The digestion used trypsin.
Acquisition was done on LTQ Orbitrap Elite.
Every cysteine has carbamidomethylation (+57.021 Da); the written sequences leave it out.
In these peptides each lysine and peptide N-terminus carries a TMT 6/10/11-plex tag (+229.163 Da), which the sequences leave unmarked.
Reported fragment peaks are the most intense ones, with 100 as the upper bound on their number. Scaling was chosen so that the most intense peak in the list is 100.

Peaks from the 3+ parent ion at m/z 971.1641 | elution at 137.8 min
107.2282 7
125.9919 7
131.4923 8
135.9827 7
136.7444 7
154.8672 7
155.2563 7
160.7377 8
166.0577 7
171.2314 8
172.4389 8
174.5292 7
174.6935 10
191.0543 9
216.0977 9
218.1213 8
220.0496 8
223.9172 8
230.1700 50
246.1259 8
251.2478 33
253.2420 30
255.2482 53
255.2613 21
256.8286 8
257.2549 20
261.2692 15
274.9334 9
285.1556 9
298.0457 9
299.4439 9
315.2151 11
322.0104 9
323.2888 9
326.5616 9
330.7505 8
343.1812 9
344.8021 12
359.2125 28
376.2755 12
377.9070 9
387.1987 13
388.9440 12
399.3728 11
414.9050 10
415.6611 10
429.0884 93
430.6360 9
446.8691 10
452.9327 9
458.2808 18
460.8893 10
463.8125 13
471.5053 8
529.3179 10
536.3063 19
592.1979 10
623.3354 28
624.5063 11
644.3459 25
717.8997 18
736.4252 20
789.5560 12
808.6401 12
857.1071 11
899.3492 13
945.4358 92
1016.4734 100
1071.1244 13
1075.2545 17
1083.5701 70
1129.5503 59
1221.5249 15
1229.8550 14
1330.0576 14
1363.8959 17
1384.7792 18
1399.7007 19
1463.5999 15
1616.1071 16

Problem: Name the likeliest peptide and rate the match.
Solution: EVADEGDALVAGGVSQTPSYLSCK
Match probability: 99%

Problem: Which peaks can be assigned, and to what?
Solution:
1016.4734  b8
945.4358  b7
1083.5701  y7
1129.5503  b9
230.1700  cleaved tag
359.2125  b1
623.3354  y3
644.3459  b4
736.4252  y4
536.3063  y2
1399.7007  y10
458.2808  b2
376.2755  y1
529.3179  b3
285.1556  internal VAGG

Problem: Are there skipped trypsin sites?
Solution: None.

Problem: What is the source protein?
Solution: Betaine-homocysteine methyltransferase (A0A3Q2E172), residues 114 to 137 (other genes whose proteins hold it: 1).